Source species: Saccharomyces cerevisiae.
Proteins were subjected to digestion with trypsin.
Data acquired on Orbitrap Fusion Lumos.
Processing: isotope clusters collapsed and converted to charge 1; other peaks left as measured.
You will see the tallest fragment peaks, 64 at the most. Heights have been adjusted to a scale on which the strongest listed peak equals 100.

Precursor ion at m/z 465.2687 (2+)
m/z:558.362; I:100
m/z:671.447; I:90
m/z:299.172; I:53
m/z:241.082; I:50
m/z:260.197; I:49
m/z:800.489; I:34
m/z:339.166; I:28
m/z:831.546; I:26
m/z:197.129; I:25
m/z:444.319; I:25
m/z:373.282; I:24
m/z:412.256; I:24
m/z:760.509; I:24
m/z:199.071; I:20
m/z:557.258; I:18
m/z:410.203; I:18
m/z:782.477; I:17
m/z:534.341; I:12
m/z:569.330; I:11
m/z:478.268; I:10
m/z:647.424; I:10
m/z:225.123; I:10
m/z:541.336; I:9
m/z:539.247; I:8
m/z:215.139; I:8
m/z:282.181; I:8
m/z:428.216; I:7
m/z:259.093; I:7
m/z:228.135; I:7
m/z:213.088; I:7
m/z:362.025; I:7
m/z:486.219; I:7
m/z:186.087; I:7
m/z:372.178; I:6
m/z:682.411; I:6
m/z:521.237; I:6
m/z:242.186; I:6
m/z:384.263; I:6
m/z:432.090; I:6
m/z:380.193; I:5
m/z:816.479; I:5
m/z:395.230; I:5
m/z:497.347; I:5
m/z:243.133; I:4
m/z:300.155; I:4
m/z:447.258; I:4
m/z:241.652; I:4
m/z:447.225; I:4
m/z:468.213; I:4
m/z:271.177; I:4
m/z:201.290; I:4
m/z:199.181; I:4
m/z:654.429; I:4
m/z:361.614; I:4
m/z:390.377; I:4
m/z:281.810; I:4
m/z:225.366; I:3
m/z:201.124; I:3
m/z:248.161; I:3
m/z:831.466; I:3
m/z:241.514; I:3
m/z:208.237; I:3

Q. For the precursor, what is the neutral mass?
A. Evaluating 2 × (m/z − 1.00728) gives 928.523 Da.

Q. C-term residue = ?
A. That is lysine (K).

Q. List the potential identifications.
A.
#1 [+42.0106]-SELNALLK - near certain

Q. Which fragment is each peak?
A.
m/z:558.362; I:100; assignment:y5
m/z:671.447; I:90; assignment:y6
m/z:299.172; I:53; assignment:int(LNA)
m/z:241.082; I:50; assignment:b2-H2O
m/z:260.197; I:49; assignment:y2
m/z:800.489; I:34; assignment:y7
m/z:339.166; I:28; assignment:?
m/z:831.546; I:26; assignment:?
m/z:197.129; I:25; assignment:?
m/z:444.319; I:25; assignment:y4
m/z:373.282; I:24; assignment:y3
m/z:412.256; I:24; assignment:int(LNAL)
m/z:760.509; I:24; assignment:?
m/z:199.071; I:20; assignment:?
m/z:557.258; I:18; assignment:b5
m/z:410.203; I:18; assignment:?
m/z:782.477; I:17; assignment:y7-H2O
m/z:534.341; I:12; assignment:?
m/z:569.330; I:11; assignment:?
m/z:478.268; I:10; assignment:?
m/z:647.424; I:10; assignment:?
m/z:225.123; I:10; assignment:int(EL-H2O)
m/z:541.336; I:9; assignment:y5-NH3
m/z:539.247; I:8; assignment:b5-H2O
m/z:215.139; I:8; assignment:int(EL-CO)
m/z:282.181; I:8; assignment:?
m/z:428.216; I:7; assignment:int(ELNA)
m/z:259.093; I:7; assignment:b2
m/z:228.135; I:7; assignment:int(LN)
m/z:213.088; I:7; assignment:?
m/z:362.025; I:7; assignment:?
m/z:486.219; I:7; assignment:b4
m/z:186.087; I:7; assignment:int(NA)
m/z:372.178; I:6; assignment:b3
m/z:682.411; I:6; assignment:?
m/z:521.237; I:6; assignment:?
m/z:242.186; I:6; assignment:y2-H2O
m/z:384.263; I:6; assignment:?
m/z:432.090; I:6; assignment:?
m/z:380.193; I:5; assignment:?
m/z:816.479; I:5; assignment:?
m/z:395.230; I:5; assignment:?
m/z:497.347; I:5; assignment:?
m/z:243.133; I:4; assignment:int(EL)
m/z:300.155; I:4; assignment:?
m/z:447.258; I:4; assignment:?
m/z:241.652; I:4; assignment:?
m/z:447.225; I:4; assignment:?
m/z:468.213; I:4; assignment:b4-H2O
m/z:271.177; I:4; assignment:?
m/z:201.290; I:4; assignment:?
m/z:199.181; I:4; assignment:?
m/z:654.429; I:4; assignment:?
m/z:361.614; I:4; assignment:?
m/z:390.377; I:4; assignment:?
m/z:281.810; I:4; assignment:?
m/z:225.366; I:3; assignment:?
m/z:201.124; I:3; assignment:?
m/z:248.161; I:3; assignment:?
m/z:831.466; I:3; assignment:?
m/z:241.514; I:3; assignment:?
m/z:208.237; I:3; assignment:?

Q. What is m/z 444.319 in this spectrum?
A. The peak at m/z 444.319 belongs to y4, i.e. the last 4 residues (ALLK), charge 1+.